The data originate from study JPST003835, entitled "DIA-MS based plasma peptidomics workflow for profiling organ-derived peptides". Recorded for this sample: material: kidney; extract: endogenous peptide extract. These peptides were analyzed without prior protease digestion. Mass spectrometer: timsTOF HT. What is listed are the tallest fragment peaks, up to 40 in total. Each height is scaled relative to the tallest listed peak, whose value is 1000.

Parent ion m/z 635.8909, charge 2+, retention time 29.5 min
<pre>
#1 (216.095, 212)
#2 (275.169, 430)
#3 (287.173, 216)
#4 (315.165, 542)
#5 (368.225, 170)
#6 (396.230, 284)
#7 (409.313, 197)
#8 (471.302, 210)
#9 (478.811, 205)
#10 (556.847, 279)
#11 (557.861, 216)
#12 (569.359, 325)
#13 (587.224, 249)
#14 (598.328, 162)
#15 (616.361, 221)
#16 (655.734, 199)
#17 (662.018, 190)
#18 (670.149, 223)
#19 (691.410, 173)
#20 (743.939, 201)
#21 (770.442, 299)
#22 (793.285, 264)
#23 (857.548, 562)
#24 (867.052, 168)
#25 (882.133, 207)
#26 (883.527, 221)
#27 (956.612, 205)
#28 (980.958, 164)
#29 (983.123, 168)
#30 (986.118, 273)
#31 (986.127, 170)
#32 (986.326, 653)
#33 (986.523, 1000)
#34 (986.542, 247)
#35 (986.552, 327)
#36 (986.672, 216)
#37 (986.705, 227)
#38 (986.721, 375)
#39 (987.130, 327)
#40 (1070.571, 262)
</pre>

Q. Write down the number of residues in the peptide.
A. Residue count: 12.

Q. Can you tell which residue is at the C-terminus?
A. Glutamine (Q)

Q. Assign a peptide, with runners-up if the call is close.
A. SAGVVLKDLLKQ [99%]

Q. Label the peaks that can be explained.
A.
b3: 216.095
y2: 275.169
a4: 287.173
b4: 315.165
b5-18: 396.230
y8(2+): 478.811
y10(2+): 556.847
y5: 616.361
b8: 770.442
y7: 857.548
b9: 883.527
y8: 956.612

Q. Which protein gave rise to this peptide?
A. Thyroid hormone receptor interactor 11 (Trip11, B2RY51), residues 1965 to 1976.